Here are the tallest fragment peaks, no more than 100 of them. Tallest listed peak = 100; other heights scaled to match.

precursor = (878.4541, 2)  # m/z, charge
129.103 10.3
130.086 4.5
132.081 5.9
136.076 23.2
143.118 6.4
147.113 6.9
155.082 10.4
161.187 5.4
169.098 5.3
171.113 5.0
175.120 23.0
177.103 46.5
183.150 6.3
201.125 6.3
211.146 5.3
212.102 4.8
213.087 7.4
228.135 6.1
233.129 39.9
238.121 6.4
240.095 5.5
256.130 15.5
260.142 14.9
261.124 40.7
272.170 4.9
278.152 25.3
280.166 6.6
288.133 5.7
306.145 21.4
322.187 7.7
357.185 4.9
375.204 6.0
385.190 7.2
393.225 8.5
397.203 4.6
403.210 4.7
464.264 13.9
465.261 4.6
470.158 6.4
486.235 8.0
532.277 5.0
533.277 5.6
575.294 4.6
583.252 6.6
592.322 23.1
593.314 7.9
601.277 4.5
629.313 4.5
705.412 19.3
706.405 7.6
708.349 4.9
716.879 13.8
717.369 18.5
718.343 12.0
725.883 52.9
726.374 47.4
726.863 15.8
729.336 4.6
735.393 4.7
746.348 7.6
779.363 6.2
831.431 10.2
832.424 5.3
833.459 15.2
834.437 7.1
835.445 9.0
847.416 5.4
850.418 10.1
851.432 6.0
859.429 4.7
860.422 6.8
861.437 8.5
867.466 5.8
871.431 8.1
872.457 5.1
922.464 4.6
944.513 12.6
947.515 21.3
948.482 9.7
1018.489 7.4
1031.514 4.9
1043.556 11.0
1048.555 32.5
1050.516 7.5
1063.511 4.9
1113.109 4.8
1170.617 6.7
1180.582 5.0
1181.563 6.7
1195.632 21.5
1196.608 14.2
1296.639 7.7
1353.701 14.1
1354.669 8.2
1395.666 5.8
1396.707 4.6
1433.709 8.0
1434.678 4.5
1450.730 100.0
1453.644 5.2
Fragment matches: 175.120 y1 +R | 322.187 y2 +F | 393.225 y3 +A | 464.264 y4 +A | 592.322 y5 +Q | 705.412 y6 +I | 833.459 y7 +Q | 947.515 y8 +N | 1048.555 y9 +T | 1195.632 y10 +F | 1353.701 y12 +GT | 1450.730 y13 +P | 725.883 y13²⁺ | 306.145 b2 +[Carbamidomethyl]-FT | 708.349 b6 | 1434.678 b13 | 575.294 y5-NH3 | 1031.514 y9-NH3 | 1433.709 y13-NH3 | 716.879 y13-H2O²⁺ | 717.369 y13-NH3²⁺ | 288.133 b2-H2O | 385.190 b3-H2O | 177.103 a1 | 278.152 a2 | 375.204 a3 | 155.082 int PG | 238.121 int TPG-H2O | 256.130 int TPG
Proposed peptides:
- [Carbamidomethyl]-FTPGTFTNQIQAAFR (prob. 70%)
Precursor neutral mass: 1754.894 Da

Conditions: Taxon: Homo sapiens. Sample conditions: material: kidney biopsy, formalin-fixed paraffin-embedded; clinical group: focal segmental glomerulosclerosis (children). The proteins underwent trypsin digestion. Acquisition details: instrument Q Exactive HF, fragmentation HCD.